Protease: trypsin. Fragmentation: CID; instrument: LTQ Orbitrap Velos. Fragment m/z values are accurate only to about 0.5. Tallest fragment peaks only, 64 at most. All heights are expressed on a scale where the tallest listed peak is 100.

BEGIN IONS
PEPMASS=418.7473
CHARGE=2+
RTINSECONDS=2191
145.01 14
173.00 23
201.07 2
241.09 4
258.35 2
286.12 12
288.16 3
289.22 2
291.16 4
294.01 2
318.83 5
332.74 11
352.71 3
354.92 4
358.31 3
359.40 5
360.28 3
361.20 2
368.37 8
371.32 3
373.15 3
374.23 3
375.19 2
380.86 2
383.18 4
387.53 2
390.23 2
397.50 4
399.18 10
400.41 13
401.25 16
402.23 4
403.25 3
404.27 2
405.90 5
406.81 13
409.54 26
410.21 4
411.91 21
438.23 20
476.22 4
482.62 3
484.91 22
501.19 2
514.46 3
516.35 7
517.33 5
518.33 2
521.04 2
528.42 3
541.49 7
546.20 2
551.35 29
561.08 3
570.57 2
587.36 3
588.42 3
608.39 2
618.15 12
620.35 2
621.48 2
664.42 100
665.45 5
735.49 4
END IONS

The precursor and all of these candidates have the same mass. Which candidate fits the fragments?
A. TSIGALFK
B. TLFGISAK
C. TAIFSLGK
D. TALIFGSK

D, namely TALIFGSK. For the b and y ions, the match counts are 5 for A, 2 for B, 8 for C and 11 for D.

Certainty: confident
Peak labels: 291.16 y3 +GSK | 438.23 y4 +F | 551.35 y5 +I | 664.42 y6 +L | 332.74 y6++ | 735.49 y7 +A | 173.00 b2 +TA | 286.12 b3 +L | 399.18 b4 +I | 145.01 a2 | 409.54 parent-H2O++ | 665.45 y6 iso1